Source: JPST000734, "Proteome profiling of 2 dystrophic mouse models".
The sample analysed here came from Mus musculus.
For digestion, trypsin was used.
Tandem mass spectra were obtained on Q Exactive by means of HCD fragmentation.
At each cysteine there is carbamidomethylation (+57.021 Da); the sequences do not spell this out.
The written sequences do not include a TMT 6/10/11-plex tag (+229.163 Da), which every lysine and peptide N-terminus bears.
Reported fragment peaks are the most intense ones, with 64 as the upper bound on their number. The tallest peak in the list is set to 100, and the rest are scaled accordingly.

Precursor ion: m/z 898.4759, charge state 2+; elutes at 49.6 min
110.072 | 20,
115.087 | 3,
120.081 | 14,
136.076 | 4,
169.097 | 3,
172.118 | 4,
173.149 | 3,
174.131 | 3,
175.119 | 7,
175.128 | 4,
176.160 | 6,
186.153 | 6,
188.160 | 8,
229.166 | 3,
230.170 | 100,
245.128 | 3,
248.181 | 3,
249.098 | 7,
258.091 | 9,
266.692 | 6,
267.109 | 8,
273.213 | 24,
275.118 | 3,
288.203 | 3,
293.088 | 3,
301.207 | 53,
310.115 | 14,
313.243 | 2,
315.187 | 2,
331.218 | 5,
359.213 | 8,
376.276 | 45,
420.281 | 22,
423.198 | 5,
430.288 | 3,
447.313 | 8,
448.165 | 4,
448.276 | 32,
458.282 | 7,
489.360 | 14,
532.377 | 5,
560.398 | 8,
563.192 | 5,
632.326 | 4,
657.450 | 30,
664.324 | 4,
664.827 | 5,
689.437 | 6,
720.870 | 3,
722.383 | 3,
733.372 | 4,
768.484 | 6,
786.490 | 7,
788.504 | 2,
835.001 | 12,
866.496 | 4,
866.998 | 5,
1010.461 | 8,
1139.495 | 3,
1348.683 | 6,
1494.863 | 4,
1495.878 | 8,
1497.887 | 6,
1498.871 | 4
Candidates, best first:
1. AFPCW(kyn)DEPAIK (prob. 85%)
Mods: oxidation to kynurenine on W5; Chemical formula: C77[13C]8H128N16[15N]2O22S; Calculated monoisotopic mass: 1794.9380 Da; Cleavages seen: 7 of 10; Protein match: Puromycin-sensitive aminopeptidase (Npepps, Q11011); Protein positions: 188-198; Taxon: Mus musculus; Order taken from the database: P3-D6
Annotation: imm. F (120.081); int PA (169.097); intact tag (230.170); int FP (245.128); int PC (258.091); a1 (273.213); b1 (301.207); y1 (376.276); a2 (420.281); int PCW(kyn) (448.165); b2 (448.276); y2 (489.360); y3 (560.398); int PCW(kyn)D (563.192); y4 (657.450); y5-H2O (768.484); y5 (786.490); b6 (1010.461); b7 (1139.495); y9 (1348.683)